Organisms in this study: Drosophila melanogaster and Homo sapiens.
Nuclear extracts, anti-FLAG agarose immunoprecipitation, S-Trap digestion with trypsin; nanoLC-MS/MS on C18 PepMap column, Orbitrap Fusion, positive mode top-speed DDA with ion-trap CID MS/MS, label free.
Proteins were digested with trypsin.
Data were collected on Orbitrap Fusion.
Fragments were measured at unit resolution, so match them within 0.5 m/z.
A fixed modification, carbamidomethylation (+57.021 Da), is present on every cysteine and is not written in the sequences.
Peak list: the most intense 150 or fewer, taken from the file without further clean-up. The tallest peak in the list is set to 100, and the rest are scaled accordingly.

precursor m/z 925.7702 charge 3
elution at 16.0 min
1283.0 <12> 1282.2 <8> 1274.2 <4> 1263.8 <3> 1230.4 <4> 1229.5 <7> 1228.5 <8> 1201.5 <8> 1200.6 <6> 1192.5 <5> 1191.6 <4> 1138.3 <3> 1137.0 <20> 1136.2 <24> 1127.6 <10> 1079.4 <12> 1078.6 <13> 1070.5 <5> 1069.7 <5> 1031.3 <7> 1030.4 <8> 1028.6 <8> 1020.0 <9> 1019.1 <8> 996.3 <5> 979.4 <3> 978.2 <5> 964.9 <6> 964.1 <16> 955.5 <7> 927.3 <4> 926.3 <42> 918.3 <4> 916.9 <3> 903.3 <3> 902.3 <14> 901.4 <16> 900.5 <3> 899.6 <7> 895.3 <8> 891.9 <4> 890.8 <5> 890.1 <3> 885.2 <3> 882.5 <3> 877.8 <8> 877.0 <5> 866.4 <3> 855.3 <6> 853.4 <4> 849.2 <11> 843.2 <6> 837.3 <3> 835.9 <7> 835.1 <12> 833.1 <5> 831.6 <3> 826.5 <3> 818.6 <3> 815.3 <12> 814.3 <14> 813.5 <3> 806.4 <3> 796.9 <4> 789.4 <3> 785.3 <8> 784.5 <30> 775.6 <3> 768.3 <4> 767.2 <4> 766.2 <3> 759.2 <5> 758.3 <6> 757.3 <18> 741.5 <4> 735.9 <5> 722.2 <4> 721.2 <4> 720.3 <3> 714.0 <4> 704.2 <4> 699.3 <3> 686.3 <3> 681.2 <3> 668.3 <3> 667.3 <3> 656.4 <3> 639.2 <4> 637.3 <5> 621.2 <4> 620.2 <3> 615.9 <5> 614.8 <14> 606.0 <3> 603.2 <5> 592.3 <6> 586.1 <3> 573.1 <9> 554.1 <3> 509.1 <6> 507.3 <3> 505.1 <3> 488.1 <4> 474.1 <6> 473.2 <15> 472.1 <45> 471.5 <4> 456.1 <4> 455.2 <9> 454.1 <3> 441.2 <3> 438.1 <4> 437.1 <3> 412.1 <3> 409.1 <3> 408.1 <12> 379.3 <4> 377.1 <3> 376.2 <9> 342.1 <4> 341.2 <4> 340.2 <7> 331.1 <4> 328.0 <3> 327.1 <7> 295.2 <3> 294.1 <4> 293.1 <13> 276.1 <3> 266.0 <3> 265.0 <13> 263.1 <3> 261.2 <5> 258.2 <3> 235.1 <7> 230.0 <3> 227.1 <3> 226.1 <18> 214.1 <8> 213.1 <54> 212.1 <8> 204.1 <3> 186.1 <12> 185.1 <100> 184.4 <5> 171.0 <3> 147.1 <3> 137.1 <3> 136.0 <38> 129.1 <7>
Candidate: LVYEDTQEETPKNPTESGPSTPNNK - 99%
PTMs: none | Molecular formula: C117H183N31O47 | Precursor error: +0.2 ppm | Explained intensity: 43% | Cleavages seen: 17 of 24 | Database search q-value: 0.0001
Marked peaks:
| m/z | ion |
|---|---|
| 147.1 | y1 |
| 261.2 | y2 |
| 472.1 | y4 |
| 573.1 | y5 |
| 757.3 | y7 |
| 814.3 | y8 |
| 901.4 | y9 |
| 1030.4 | y10 |
| 1228.5 | y12 |
| 614.8 | y12²⁺ |
| 784.5 | y15²⁺ |
| 835.1 | y16²⁺ |
| 964.1 | y18²⁺ |
| 1078.6 | y20²⁺ |
| 1136.2 | y21²⁺ |
| 213.1 | b2 |
| 376.2 | b3 |
| 620.2 | b5 |
| 1201.5 | b22²⁺ |
| 455.2 | y4-NH3 |
| 185.1 | a2 |
| 849.2 | b7 or y23-H2O³⁺ |
| 136.0 | Y immonium |
| 473.2 | y4 isotope |
| 758.3 | y7 isotope |
| 1031.3 | y10 isotope |
| 1229.5 | y12 isotope |